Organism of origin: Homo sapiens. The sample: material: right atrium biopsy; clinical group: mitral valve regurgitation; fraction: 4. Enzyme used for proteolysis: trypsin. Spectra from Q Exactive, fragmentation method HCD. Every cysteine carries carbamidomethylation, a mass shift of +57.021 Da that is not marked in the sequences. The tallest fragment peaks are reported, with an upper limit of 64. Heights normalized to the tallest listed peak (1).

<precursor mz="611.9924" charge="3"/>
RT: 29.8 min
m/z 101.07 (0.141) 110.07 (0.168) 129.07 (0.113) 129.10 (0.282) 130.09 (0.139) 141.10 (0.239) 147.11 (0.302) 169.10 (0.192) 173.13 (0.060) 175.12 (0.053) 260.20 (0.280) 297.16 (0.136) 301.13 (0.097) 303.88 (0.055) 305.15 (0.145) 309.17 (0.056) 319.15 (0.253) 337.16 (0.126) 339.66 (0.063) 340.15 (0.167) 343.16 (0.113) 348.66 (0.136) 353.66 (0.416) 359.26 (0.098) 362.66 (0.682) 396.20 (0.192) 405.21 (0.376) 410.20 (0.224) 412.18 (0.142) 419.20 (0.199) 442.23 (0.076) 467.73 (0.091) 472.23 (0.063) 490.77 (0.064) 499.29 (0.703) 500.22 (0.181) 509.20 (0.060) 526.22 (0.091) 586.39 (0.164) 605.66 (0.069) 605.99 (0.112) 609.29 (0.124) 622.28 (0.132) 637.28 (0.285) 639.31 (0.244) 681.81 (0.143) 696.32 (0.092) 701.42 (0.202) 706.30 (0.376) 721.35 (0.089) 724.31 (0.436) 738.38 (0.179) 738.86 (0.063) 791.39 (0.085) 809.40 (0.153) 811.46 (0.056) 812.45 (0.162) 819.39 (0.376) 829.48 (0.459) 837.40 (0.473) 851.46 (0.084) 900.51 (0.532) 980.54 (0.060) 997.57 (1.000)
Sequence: GAAHYHSLPAQDNLVLK
ID confidence: 0.99
Formula: C82H128N24O24; Calculated monoisotopic mass: 1832.9533 Da; Precursor mass error: +1.1 ppm; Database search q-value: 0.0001; Organism: Homo sapiens
Fragment ions:
m/z 101.07 (0.141)(a2) 110.07 (0.168)(Imm-H) 129.07 (0.113)(b2) 129.10 (0.282)(y1-H2O) 130.09 (0.139)(y1-NH3) 141.10 (0.239)(int PA-CO) 147.11 (0.302)(y1) 169.10 (0.192)(int PA) 173.13 (0.060)(n/a) 175.12 (0.053)(n/a) 260.20 (0.280)(y2) 297.16 (0.136)(int PAQ) 301.13 (0.097)(int HY) 303.88 (0.055)(n/a) 305.15 (0.145)(n/a) 309.17 (0.056)(a4) 319.15 (0.253)(b6++) 337.16 (0.126)(b4) 339.66 (0.063)(n/a) 340.15 (0.167)(n/a) 343.16 (0.113)(int DNL) 348.66 (0.136)(n/a) 353.66 (0.416)(b7-H2O++) 359.26 (0.098)(y3) 362.66 (0.682)(b7++) 396.20 (0.192)(n/a) 405.21 (0.376)(n/a) 410.20 (0.224)(b8-H2O++) 412.18 (0.142)(int PAQD) 419.20 (0.199)(b8++) 442.23 (0.076)(int DNLV) 467.73 (0.091)(b9++) 472.23 (0.063)(a5) 490.77 (0.064)(y9-NH3++) 499.29 (0.703)(y9++) 500.22 (0.181)(b5) 509.20 (0.060)(n/a) 526.22 (0.091)(int PAQDN) 586.39 (0.164)(y5) 605.66 (0.069)(n/a) 605.99 (0.112)(parent-H2O+++) 609.29 (0.124)(a6) 622.28 (0.132)(n/a) 637.28 (0.285)(b6) 639.31 (0.244)(int PAQDNL) 681.81 (0.143)(b13++) 696.32 (0.092)(a7) 701.42 (0.202)(y6) 706.30 (0.376)(b7-H2O) 721.35 (0.089)(n/a) 724.31 (0.436)(b7) 738.38 (0.179)(n/a) 738.86 (0.063)(n/a) 791.39 (0.085)(n/a) 809.40 (0.153)(a8) 811.46 (0.056)(n/a) 812.45 (0.162)(y7-NH3) 819.39 (0.376)(b8-H2O) 829.48 (0.459)(y7) 837.40 (0.473)(b8) 851.46 (0.084)(n/a) 900.51 (0.532)(y8) 980.54 (0.060)(y9-NH3) 997.57 (1.000)(y9)